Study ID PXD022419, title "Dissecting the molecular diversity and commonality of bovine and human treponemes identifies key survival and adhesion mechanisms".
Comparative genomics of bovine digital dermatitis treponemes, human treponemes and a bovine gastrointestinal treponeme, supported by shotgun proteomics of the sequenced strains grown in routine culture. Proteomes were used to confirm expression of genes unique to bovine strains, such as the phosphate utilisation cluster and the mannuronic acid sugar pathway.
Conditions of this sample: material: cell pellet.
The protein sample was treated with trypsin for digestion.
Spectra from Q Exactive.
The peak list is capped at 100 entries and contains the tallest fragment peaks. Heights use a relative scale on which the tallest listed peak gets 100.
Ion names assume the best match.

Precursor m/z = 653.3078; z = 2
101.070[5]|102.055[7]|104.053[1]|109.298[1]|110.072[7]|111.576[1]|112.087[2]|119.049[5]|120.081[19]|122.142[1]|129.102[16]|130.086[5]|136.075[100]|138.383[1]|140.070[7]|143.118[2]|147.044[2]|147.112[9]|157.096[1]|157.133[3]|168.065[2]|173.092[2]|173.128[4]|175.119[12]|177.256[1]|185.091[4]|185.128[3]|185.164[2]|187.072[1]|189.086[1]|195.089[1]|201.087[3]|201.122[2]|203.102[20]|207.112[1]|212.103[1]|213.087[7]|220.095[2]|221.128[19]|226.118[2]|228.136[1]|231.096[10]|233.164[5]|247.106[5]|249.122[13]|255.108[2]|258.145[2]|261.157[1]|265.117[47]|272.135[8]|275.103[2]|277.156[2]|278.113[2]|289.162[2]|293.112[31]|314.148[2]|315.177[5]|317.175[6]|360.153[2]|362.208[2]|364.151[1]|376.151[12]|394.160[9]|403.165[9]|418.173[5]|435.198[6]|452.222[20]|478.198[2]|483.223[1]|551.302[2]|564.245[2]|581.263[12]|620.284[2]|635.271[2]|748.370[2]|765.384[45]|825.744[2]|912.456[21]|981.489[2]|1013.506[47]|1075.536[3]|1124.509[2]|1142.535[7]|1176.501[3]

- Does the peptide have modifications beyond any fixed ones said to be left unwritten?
  No modifications to list.

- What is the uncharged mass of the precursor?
  With 1.00728 as the proton mass, (m/z − 1.00728) × 2 = 1304.601 Da.

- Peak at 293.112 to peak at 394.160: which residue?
  With a residue mass of 101.048, threonine (T) matches the gap of 101.048.

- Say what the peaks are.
  175.119,y1
289.162,y2
452.222,y3
581.263,y4
765.384,y6
912.456,y7
1013.506,y8
1142.535,y9
293.112,b2
394.160,b3
272.135,y2-NH3
435.198,y3-NH3
564.245,y4-NH3
635.271,y5-NH3
748.370,y6-NH3
275.103,b2-H2O
376.151,b3-H2O
265.117,a2
157.133,internal-IA-CO
173.092,internal-AE-CO
185.128,internal-IA
201.087,internal-AE
203.102,internal-ET-CO
213.087,internal-ET-H2O
221.128,internal-TF-CO
231.096,internal-ET
233.164,internal-FI-CO
249.122,internal-TF
261.157,internal-FI
278.113,internal-YN
362.208,internal-TFI
364.151,internal-AEY
102.055,Imm-E
112.087,Imm-R-NH3
120.081,Imm-F
136.075,Imm-Y

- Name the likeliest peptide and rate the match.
    YETFIAEYNR - almost certain, 99%

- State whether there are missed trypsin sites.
  Missed cleavages: none.

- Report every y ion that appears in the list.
  y1, y2, y3, y4, y6, y7, y8 and y9.